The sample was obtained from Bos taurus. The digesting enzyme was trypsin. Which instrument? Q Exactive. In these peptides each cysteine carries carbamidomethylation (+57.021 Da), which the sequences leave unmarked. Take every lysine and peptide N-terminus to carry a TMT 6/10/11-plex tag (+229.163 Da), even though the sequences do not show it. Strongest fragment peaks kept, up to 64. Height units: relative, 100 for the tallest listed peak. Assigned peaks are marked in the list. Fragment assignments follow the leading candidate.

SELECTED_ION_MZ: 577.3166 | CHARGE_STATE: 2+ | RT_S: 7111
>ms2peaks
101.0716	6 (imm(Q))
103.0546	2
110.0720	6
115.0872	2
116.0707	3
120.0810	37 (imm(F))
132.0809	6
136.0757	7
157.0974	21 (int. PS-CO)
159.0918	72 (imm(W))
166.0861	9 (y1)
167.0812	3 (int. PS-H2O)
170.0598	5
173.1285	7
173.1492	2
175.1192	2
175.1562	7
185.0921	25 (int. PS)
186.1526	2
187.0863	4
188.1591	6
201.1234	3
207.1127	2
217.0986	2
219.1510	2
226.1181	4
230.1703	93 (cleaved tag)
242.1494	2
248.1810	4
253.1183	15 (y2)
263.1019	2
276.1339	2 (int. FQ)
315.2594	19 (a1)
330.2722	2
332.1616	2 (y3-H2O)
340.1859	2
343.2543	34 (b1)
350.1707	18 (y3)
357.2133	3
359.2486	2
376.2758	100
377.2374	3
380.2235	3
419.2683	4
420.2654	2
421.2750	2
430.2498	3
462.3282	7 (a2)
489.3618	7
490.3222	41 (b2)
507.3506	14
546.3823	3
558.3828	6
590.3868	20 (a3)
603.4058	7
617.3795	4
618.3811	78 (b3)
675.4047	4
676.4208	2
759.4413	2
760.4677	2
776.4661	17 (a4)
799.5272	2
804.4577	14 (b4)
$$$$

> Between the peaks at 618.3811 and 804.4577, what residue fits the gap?
The peaks are 186.0766 apart, matching tryptophan (W) with residue mass 186.0793.

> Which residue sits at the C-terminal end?
Phenylalanine, F.

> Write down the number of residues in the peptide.
Peptide length = 7 residues.

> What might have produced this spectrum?
IFQWPSF
Est. probability: 0.98